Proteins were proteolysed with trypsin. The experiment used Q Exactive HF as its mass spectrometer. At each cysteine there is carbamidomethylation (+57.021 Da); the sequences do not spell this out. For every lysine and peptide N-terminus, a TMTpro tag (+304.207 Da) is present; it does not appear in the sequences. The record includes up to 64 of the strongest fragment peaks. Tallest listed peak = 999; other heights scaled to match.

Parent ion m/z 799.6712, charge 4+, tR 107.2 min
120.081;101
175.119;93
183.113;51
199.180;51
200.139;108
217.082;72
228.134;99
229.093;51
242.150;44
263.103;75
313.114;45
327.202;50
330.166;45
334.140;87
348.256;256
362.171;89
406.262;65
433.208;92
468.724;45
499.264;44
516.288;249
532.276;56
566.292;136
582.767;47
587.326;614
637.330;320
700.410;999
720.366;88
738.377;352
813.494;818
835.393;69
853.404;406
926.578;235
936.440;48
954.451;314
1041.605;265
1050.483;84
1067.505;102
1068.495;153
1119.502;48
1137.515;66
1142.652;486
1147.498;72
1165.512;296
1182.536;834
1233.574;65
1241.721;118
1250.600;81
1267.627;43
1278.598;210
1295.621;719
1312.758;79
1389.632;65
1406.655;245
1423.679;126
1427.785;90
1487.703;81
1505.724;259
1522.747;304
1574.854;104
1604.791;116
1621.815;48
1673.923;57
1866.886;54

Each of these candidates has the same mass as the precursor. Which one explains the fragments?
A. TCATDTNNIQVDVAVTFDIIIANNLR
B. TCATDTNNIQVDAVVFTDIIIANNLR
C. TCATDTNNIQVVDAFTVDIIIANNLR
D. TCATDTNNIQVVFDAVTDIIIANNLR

Answer: D
A count of matched b and y ions gives 19 for A, 20 for B, 22 for C and 25 for D.

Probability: 0.99
What each peak is:
120.081: imm(F)
175.119: y1
200.139: internal-NI-CO
217.082: internal-TD
228.134: internal-NI
229.093: internal-NN
242.150: internal-IQ
263.103: internal-FD
327.202: internal-QVV
330.166: internal-TDI
334.140: internal-FDA
362.171: internal-VFD
406.262: b1
433.208: internal-VFDA
499.264: y4-NH3
516.288: y4
566.292: b2
587.326: y5
637.330: b3
700.410: y6
720.366: b4-H2O
738.377: b4
813.494: y7
835.393: b5-H2O
853.404: b5
926.578: y8
936.440: b6-H2O
954.451: b6
1041.605: y9
1050.483: b7-H2O
1068.495: b7
1142.652: y10
1165.512: b8-NH3
1182.536: b8
1241.721: y11
1267.627: a9
1278.598: b9-NH3
1295.621: b9
1312.758: y12
1406.655: b10-NH3
1423.679: b10
1427.785: y13
1505.724: b11-NH3
1522.747: b11
1574.854: y14
1604.791: b12-NH3
1621.815: b12
1673.923: y15
1866.886: b14-NH3